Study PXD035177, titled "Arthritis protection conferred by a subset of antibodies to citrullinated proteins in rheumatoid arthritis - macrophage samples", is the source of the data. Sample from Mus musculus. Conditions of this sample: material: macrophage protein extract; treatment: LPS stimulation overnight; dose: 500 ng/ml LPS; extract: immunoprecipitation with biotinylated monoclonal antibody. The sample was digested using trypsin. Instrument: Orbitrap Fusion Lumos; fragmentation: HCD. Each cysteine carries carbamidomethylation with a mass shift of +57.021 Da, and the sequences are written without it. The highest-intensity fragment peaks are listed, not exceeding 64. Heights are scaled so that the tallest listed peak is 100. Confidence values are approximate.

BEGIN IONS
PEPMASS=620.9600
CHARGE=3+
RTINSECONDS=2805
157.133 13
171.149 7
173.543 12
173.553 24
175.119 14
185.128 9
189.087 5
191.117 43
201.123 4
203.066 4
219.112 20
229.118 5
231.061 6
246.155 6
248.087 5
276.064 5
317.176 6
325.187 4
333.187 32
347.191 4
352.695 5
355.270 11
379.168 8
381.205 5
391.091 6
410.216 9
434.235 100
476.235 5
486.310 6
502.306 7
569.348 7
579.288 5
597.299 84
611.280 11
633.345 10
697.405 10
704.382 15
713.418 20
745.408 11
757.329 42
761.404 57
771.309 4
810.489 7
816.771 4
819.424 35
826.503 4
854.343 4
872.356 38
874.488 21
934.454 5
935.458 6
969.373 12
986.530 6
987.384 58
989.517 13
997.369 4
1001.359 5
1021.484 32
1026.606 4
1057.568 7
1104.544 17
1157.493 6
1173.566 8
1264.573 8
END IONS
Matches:
#1 KLLMM(+15.99)AGIDDCYTSAR (confidence 55%)
#2 KLLM(+15.99)MAGIDDCYTSAR (confidence 45%)
The site of the modification is ambiguous.
Precursor neutral mass: 1859.858 Da
Labelled peaks, taking the likeliest candidate:
- y1, 175.119
- int TS, 189.087
- int ID-CO, 201.123
- int DD-CO, 203.066
- int ID, 229.118
- int DD, 231.061
- y2, 246.155
- int DC, 276.064
- b5++, 317.176
- y3, 333.187
- b6++, 352.695
- b3, 355.270
- y6++, 379.168
- b7++, 381.205
- int DDC, 391.091
- y4, 434.235
- b4, 486.310
- b5-CH4SO, 569.348
- y5-H2O, 579.288
- y5, 597.299
- b5, 633.345
- b7-CH4SO, 697.405
- b6, 704.382
- y6, 757.329
- b7, 761.404
- b8-CH4SO, 810.489
- y7-H2O, 854.343
- y7, 872.356
- b8, 874.488
- y8-H2O, 969.373
- y8, 987.384
- b9, 989.517
- b10, 1104.544
- y10, 1157.493
- b11, 1264.573
Likely interfering peptide: AFSDPFVEAEK (2+, m/z 620.30): b2 219.112, y3 347.191, y4 476.235, y7 819.424, y8 934.454, y9 1021.484